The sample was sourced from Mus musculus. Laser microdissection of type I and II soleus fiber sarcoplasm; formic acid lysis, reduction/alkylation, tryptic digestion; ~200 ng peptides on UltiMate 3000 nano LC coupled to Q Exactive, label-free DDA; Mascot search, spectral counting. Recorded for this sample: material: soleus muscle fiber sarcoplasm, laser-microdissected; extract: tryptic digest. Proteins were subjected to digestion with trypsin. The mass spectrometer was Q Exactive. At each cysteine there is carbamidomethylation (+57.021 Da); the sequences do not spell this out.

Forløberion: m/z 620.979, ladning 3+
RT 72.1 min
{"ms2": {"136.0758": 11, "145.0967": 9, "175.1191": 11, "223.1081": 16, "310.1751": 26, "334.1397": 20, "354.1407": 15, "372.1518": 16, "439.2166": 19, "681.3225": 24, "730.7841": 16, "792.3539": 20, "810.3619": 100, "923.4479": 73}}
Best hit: ATSYTITSLIENQEYK, probability 90%
Modifications: none | Chemical formula: C82H129N19O30 | Matched intensity: 84% | Backbone bonds with an ion: 5 of 15 | Protein's organism: Mus musculus | Precursor neutral mass: 1859.915 Da
Annotation: 310.1751 -> y2, 439.2166 -> y3, 681.3225 -> y5, 810.3619 -> y6, 923.4479 -> y7, 792.3539 -> y6-H2O, 145.0967 -> a2, 354.1407 -> internal ENQ-H2O, 372.1518 -> internal ENQ, 136.0758 -> Imm-Y